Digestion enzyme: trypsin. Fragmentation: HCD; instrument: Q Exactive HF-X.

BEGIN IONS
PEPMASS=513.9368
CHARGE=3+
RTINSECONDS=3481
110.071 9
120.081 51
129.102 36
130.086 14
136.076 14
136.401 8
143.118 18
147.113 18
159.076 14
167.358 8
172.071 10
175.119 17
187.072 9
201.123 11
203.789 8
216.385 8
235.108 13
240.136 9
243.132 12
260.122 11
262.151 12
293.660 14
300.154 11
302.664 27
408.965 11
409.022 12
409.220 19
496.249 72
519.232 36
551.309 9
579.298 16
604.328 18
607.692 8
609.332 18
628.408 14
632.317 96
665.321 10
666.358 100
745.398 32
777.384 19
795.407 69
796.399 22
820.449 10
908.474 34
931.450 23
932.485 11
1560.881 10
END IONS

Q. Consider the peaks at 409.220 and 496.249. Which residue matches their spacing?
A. For a gap of 87.029, the match is serine (S), with residue mass 87.032.

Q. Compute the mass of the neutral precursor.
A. 1538.789 Da. Working: subtract the proton mass 1.00728 from the m/z, then multiply by 3.

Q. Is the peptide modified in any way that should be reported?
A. Yes; oxidation on M1.

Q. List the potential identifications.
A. M(+15.99)RQSILEGLSFSR, 99%

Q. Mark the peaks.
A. 120.08 is F immonium, 159.08 is int(EG-CO), 175.12 is y1, 187.07 is int(EG), 201.12 is int(SI), 235.11 is int(SF), 243.13 is int(LE), 260.12 is b4++, 262.15 is y2, 300.15 is int(LEG), 409.22 is y3, 496.25 is y4, 519.23 is b4, 609.33 is y5, 632.32 is b5, 666.36 is y6, 745.40 is b6, 777.38 is y7-H2O, 795.41 is y7, 908.47 is y8, 931.45 is b8